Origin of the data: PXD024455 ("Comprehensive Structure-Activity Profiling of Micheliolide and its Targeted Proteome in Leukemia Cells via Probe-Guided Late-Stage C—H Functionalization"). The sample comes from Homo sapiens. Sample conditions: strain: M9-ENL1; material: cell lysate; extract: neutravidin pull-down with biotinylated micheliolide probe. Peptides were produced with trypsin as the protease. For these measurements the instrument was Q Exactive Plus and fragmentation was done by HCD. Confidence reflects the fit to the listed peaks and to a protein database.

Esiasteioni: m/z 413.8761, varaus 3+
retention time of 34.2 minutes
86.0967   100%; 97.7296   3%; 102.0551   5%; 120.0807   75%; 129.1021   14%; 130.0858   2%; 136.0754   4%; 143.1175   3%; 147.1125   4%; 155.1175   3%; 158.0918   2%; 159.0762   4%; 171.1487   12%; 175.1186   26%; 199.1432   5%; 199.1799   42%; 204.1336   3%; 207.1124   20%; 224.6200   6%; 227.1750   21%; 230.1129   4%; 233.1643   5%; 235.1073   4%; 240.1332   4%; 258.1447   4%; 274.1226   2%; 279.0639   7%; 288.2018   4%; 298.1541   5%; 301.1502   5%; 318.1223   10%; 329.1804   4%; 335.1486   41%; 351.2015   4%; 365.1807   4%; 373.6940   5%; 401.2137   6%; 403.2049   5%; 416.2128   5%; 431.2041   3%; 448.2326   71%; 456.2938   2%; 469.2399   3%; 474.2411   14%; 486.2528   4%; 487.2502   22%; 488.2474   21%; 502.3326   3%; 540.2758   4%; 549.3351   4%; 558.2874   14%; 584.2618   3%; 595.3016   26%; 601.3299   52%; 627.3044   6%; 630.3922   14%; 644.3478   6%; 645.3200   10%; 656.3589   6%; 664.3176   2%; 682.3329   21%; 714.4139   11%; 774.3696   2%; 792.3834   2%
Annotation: 86.10 [imm(L/I)] | 120.08 [imm(F)] | 448.23 [y3] | 335.15 [y2] | 175.12 [y1] | 595.30 [y4] | 487.25 [b5] | 682.33 [y5] | 207.11 [int. SF-CO] | 558.29 [b6] | 645.32 [b7] | 318.12 [y2-NH3] | 627.30 [b7-H2O] | 224.62 [y3(2+)] | 416.21 [b4] | 102.06 [imm(E)] | 301.15 [int. TGAA] | 298.15 [y4(2+)] | 235.11 [int. SF] | 540.28 [b6-H2O] | 258.14 [b2] | 159.08 [int. TG] | 230.11 [int. TGA] | 240.13 [b2-H2O] | 469.24 [b5-H2O] | 431.20 [y3-NH3] | 158.09 [y1-NH3] | 664.32 [y5-H2O] | 792.38 [b8] | 774.37 [b8-H2O] | 274.12 [int. LC[Carbamidomethyl]]
Candidate: KETGAASFLC[Carbamidomethyl]R
Estimated probability: 99%
Mods: carbamidomethylation on C10
Formula: C52H86N16O17S
Intensity explained: 63%
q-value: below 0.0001
Source protein: Tripeptidyl-peptidase 2 (TPP2, P29144)
Location: 19-29
Precursor neutral mass: 1238.606 Da